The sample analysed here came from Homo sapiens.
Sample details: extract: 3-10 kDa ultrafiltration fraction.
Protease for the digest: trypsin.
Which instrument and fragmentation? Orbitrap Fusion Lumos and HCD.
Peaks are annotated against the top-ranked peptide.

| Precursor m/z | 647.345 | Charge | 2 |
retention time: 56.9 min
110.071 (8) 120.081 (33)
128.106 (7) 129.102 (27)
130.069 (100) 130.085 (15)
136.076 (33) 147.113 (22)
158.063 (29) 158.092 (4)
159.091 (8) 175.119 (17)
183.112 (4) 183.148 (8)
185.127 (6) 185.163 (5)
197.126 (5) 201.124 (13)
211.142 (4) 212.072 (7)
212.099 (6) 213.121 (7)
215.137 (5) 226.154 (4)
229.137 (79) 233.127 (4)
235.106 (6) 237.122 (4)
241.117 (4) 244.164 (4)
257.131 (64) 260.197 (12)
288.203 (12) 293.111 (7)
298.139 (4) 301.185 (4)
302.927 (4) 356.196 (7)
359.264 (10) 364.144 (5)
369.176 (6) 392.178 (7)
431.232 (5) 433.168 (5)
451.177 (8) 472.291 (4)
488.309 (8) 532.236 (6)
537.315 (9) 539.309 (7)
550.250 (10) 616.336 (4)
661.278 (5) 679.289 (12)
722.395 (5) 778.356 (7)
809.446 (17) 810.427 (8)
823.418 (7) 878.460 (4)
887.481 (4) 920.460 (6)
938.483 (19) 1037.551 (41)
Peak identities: y1 +K = 147.113; y2 +I = 260.197; y3 +V = 359.264; y4 +E = 488.309; y7 +SAY = 809.446; y8 +E = 938.483; y9 +V = 1037.551; b1 +[Delta:H(2)C(2)]-M = 158.063; b2 +V = 257.131; b3 +V = 356.196; y1-H2O = 129.102; y1-NH3 = 130.085; a1 = 130.069; a2 = 229.137; internal AY = 235.106; internal YE = 293.111; Imm-Y = 136.076
Likeliest peptide: [Delta:H(2)C(2)]-MVVESAYEVIK (probable)
Bond coverage: 8 of 10; Taxon: Homo sapiens; Residues whose order the peaks leave open: S5-Y7